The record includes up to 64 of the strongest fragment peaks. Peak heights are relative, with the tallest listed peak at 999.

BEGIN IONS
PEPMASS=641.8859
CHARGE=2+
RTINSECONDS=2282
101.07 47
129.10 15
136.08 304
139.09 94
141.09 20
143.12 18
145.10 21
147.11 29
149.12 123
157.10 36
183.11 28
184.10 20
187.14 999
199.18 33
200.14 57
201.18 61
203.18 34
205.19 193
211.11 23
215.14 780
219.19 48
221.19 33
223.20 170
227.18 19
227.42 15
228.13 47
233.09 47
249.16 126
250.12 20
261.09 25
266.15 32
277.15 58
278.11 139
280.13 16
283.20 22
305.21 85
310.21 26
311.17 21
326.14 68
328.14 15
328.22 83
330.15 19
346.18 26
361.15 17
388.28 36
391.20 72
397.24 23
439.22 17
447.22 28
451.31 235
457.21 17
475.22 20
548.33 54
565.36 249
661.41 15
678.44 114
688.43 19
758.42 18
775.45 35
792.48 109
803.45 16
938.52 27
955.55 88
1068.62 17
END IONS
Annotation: 136.08 (imm Y), 187.14 (a2), 200.14 (int(NL-CO)), 215.14 (b2), 228.13 (int(NL)), 249.16 (int(IY-CO)), 250.12 (int(YN-CO)), 277.15 (int(IY)), 278.11 (int(YN)), 305.21 (whole tag), 310.21 (b3-H2O), 328.22 (b3), 451.31 (y1), 548.33 (y2-NH3), 565.36 (y2), 661.41 (y3-NH3), 678.44 (y3), 775.45 (y4-NH3), 792.48 (y4), 938.52 (y5-NH3), 955.55 (y5), 1068.62 (y6)
Candidates:
* TLIYNLNK(itraq8) [very strong]
Modified residues: an iTRAQ 8-plex tag on K8 | Elemental formula: C52[13C]7H99N14[15N]O16 | Calculated monoisotopic mass: 1281.7599 Da | Error: -2.1 ppm | Share of listed intensity explained: 69% | Cleavages seen: 6 of 7 | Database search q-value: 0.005 | Stretches of unproven order: T1-L2

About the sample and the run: Sample: Capra hircus. Sample conditions: strain: Anhui white goat; material: ovary; itraq mix: prepubertal and pubertal ovaries. Enzyme used for proteolysis: trypsin. Instrument = Q Exactive HF.